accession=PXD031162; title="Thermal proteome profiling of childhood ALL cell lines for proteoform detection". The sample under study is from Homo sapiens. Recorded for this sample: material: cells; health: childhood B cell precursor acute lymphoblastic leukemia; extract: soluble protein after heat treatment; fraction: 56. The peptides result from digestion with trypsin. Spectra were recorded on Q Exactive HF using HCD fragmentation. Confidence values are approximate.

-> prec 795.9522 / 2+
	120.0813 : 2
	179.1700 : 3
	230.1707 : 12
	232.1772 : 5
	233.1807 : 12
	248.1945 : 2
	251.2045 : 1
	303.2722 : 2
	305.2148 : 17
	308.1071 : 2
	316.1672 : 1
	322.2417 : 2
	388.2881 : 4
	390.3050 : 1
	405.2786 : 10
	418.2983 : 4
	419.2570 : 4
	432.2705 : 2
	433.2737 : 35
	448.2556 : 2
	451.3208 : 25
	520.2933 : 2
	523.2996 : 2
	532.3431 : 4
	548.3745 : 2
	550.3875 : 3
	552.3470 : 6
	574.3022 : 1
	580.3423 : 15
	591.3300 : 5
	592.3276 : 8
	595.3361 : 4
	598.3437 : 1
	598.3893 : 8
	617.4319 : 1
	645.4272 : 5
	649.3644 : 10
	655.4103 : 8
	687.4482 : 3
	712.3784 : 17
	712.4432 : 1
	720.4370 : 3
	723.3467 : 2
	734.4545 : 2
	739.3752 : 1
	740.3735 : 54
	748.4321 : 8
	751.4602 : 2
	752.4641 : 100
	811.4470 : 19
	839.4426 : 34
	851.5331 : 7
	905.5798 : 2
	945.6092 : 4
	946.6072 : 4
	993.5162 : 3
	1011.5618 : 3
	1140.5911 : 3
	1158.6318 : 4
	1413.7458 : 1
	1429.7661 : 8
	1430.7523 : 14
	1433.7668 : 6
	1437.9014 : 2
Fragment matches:
y1+ 451.3208
y2+ 598.3893
y3+ 655.4103
y4+ 752.4641
y5+ 851.5331
y6+ 1011.5618
y7+ 1158.6318
b1+ 433.2737
b2+ 580.3423
b3+ 740.3735
b4+ 839.4426
b6+ 993.5162
b7+ 1140.5911
y4-H2O+ 734.4545
b3-NH3+ 723.3467
a1+ 405.2786
a2+ 552.3470
a3+ 712.3784
a4+ 811.4470
FC(cam) internal 308.1071
imm. F 120.0813
cleaved tag 305.2148
Interpretation: (tmtpro)-QFC(cam)VPGFK(tmtpro) (99%)
Modifications: a TMTpro tag on the N-terminus, carbamidomethylation on C3 and a TMTpro tag on K8
Calculated monoisotopic mass: 1589.8885 Da
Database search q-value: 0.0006
Organism: Homo sapiens
Stretches of unproven order: none